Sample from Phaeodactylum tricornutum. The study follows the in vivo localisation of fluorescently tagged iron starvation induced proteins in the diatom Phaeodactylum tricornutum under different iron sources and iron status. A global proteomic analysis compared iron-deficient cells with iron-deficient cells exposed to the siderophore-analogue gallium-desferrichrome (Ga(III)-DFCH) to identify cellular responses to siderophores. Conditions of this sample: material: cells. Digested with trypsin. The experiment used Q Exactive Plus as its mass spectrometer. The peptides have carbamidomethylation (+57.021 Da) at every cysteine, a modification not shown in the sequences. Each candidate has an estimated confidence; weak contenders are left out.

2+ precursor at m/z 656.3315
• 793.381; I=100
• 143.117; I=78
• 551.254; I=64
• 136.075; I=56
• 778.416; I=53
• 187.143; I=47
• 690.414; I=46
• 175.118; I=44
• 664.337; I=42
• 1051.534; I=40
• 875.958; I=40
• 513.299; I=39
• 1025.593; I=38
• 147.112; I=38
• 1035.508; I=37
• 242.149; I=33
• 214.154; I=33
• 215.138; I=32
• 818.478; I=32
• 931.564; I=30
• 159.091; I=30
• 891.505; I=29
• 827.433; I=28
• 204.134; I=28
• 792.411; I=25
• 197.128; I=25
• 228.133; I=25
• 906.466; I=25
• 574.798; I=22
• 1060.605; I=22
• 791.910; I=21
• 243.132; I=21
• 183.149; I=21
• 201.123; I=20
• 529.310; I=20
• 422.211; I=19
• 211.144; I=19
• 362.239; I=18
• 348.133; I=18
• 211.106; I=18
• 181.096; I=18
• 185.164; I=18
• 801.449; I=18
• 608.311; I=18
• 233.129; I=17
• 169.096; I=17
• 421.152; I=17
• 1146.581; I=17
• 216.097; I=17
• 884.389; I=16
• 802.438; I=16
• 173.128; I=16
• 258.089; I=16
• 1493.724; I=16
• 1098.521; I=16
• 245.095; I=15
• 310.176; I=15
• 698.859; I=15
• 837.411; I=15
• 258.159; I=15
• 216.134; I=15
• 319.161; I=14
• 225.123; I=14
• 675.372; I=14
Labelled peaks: immonium Y (136.08) | y8 (778.42) | y1 (175.12) | y10 (1051.53) | y9 (891.51) | y11++ (574.80) | y6 (608.31) | a2 (233.13) | b3 (421.15)
Peptide: YPCIGLAYAAGR 0.99
PTMs: only the fixed ones
Precursor mass error: +3.3 ppm
Share of listed intensity explained: 17%
Bond coverage: 6 of 11
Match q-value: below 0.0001
Source protein: 1-deoxy-D-xylulose-5-phosphate reductoisomerase (PTTT1_LOCUS5427, A0A8J9S0B2)
Protein positions: 166-177
Taxon: Phaeodactylum tricornutum
Looks chimeric with: HGVQELEIELQSQLSKK, charge 3, m/z 656.02; its peaks: y1 (147.11) | y3 (362.24) | b4 (422.21) | b5 (551.25) | b6 (664.34) | y6 (690.41) | b7 (793.38) | b8 (906.47) | b9 (1035.51)